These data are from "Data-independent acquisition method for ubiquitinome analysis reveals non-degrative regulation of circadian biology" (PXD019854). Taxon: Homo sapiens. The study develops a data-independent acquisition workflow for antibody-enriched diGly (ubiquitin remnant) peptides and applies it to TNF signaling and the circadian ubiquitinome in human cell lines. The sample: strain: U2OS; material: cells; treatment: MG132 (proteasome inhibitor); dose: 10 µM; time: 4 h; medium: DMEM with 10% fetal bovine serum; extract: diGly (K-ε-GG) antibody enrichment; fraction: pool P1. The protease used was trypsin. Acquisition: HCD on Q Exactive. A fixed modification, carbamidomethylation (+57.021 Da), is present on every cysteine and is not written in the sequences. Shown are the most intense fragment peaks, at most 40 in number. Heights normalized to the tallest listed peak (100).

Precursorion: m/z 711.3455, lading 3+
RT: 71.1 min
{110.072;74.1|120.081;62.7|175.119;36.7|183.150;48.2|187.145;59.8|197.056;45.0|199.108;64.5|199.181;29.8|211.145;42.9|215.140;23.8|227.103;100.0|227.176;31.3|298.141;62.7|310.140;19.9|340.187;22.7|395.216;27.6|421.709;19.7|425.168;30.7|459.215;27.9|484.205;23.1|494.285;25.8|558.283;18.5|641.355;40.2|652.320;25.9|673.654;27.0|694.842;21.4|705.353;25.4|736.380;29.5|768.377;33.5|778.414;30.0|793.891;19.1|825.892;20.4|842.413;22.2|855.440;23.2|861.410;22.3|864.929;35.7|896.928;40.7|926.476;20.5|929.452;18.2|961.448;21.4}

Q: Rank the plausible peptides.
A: LPEAADFGTTSSLHFVHM(+15.99)R, near certain, 99%

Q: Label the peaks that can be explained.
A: int. PE 227.103, immonium H 110.072, int. PE-CO 199.108, immonium F 120.081, int. PEA 298.141, a(2) 183.150, b(2) 211.145, y(16)++ 896.928, y(5)-CH4SO 641.355, y(1) 175.119, y(16)-CH4SO++ 864.929, y(13)++ 768.377, y(6)-CH4SO 778.414, y(13)-CH4SO++ 736.380, y(3) 459.215, y(3)-CH4SO 395.216, y(18)+++ 673.654, y(4)-CH4SO 494.285, y(5) 705.353, int. PEAAD 484.205, b(3) 340.187, y(15)++ 861.410, y(6) 842.413, y(17)++ 961.448, y(12)++ 694.842, y(14)++ 825.892, y(6)++ 421.709, y(14)-CH4SO++ 793.891, y(4) 558.283, y(17)-CH4SO++ 929.452